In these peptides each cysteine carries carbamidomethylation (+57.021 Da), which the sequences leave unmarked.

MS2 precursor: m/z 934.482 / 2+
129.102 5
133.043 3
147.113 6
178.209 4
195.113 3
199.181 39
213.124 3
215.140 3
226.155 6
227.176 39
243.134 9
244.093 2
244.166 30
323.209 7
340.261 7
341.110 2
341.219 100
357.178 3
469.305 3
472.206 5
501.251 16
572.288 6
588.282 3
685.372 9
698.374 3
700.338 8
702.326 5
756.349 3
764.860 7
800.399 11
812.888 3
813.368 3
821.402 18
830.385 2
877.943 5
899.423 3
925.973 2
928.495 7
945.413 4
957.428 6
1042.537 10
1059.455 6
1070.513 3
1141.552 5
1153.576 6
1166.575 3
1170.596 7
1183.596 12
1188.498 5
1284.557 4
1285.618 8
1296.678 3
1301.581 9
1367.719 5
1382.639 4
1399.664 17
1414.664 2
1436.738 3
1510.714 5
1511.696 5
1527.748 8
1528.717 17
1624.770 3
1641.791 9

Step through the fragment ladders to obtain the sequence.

Since the precursor at m/z 934.482 has charge 2+, its neutral mass is 1866.949 Da.

y series, C-terminal residue first, counted from water plus a proton (19.018):
y1 147.113: +128.095 = K
y2 244.166: +97.053 = P
y3 341.219: +97.053 = P
y4 501.251: +160.032 = C(+57.02)
y5 572.288: +71.037 = A
y6 685.372: +113.084 = L/I
y7 800.399: +115.027 = D
y8 928.495: +128.096 = K
y9 1042.537: +114.042 = N
y10 1170.596: +128.059 = Q
y11 1285.618: +115.022 = D
y12 1399.664: +114.046 = N
y13 1528.717: +129.053 = E
y14 1641.791: +113.074 = L/I
From the final y ion to the whole peptide (MH+): 226.17 = tentatively L/I + L/I

Stepping through the b ions from the N-terminus, beginning from a proton (1.007):
b2 227.176: +226.169 = tentatively L/I + L/I
b3 340.261: +113.085 = L/I
b4 469.305: +129.044 = E
b6 698.374: +229.069 = tentatively D + N, order unknown
b(n) 1183.596: +485.222 = an unassigned stretch
b(n) 1296.678: +113.082 = L/I
b(n) 1367.719: +71.041 = A
b(n) 1527.748: +160.029 = C(+57.02)
Going from the last b ion to the whole peptide (MH+ minus water): 322.20 = an unassigned stretch

These singly charged ions give only part of the sequence: <gap 226.169>LENDQNKDLACPPK. Leu and Ile weigh the same, so both are written L.

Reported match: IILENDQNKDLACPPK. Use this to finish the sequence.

II accounts for the 226.169 gap (calc. 226.168).
The whole peptide comes to 1866.951 Da, against 1866.949 measured.

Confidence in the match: secure, 99%
Assigned peaks: 129.102 y1-H2O, 133.043 immonium C(cam), 147.113 y1, 195.113 internal PP, 199.181 a2, 215.140 internal LE-CO, 226.155 y2-H2O, 227.176 b2, 243.134 internal LE, 244.093 internal EN, 244.166 y2, 323.209 y3-H2O, 340.261 b3, 341.219 y3, 357.178 internal LEN, 469.305 b4, 472.206 internal LEND, 501.251 y4, 572.288 y5, 685.372 y6, 698.374 b6, 700.338 y12²⁺, 756.349 y13-NH3²⁺, 764.860 y13²⁺, 800.399 y7, 821.402 y14²⁺, 877.943 y15²⁺, 925.973 parent-NH3²⁺, 928.495 y8, 1042.537 y9, 1153.576 y10-NH3, 1166.575 b10-NH3, 1170.596 y10, 1183.596 b10, 1285.618 y11, 1296.678 b11, 1367.719 b12, 1382.639 y12-NH3, 1399.664 y12, 1510.714 b13-NH3, 1511.696 y13-NH3, 1527.748 b13, 1528.717 y13, 1641.791 y14